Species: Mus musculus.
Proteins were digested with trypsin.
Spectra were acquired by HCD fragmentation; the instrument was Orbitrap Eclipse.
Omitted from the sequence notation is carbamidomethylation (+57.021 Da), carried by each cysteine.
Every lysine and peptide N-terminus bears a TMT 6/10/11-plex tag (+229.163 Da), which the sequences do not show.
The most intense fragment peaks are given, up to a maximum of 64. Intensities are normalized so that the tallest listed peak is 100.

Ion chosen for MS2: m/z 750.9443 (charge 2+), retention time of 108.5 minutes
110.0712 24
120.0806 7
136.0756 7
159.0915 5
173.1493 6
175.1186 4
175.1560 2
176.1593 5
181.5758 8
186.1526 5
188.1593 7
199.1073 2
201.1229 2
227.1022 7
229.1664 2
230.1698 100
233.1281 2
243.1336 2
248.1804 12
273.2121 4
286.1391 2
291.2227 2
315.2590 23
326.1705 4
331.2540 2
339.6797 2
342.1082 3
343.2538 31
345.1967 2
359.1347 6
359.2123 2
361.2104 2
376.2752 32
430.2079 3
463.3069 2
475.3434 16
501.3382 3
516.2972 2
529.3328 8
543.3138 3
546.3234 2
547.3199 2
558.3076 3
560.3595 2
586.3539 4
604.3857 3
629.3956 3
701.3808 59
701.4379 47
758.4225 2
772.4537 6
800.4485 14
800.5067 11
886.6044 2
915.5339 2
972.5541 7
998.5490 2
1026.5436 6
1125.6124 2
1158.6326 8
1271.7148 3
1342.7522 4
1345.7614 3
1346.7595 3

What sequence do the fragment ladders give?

Precursor record: m/z 750.9443 | charge 2+ | neutral mass 1499.874 Da.

y ladder as read from the C-terminus, with water plus a proton (19.018) as the base:
y1 376.2752: +357.2574 = K(+229.16)
y2 475.3434: +99.0682 = V
y3 604.3857: +129.0423 = E
y4 701.4379: +97.0522 = P
y5 800.5067: +99.0688 = V
y6 915.5339: +115.0272 = D
y7 972.5541: +57.0202 = G
y8 1158.6326: +186.0785 = W
Last y ion to whole peptide (MH+): 342.25 = L/I with the terminal +229.16

b ions read from the N-terminal end; the starting point is a proton (1.007):
b1 343.2538: +342.2465 = L/I with the terminal +229.16
b2 529.3328: +186.0790 = W
b3 586.3539: +57.0211 = G
b4 701.3808: +115.0269 = D
b5 800.4485: +99.0677 = V
b7 1026.5436: +226.0951 = tentatively E + P, order unknown
b8 1125.6124: +99.0688 = V
MH+ minus water minus the last b ion: 357.26 = K(+229.16)

The peptide comes out as LWGDVPEVK, calculated mass 1499.875 Da. The masses do not tell L from I, so that choice is not read from the ladders.

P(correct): 99%
Ion assignments: 159.0915 [W immonium], 199.1073 [int. PE-CO], 227.1022 [int. PE], 230.1698 [cleaved tag], 315.2590 [a1], 326.1705 [int. VPE], 343.2538 [b1], 359.1347 [int. WGD], 376.2752 [y1], 475.3434 [y2], 501.3382 [a2], 529.3328 [b2], 586.3539 [b3], 604.3857 [y3], 701.3808 [b4], 701.4379 [y4], 772.4537 [a5], 800.4485 [b5], 800.5067 [y5], 915.5339 [y6], 972.5541 [y7], 998.5490 [a7], 1026.5436 [b7], 1125.6124 [b8], 1158.6326 [y8]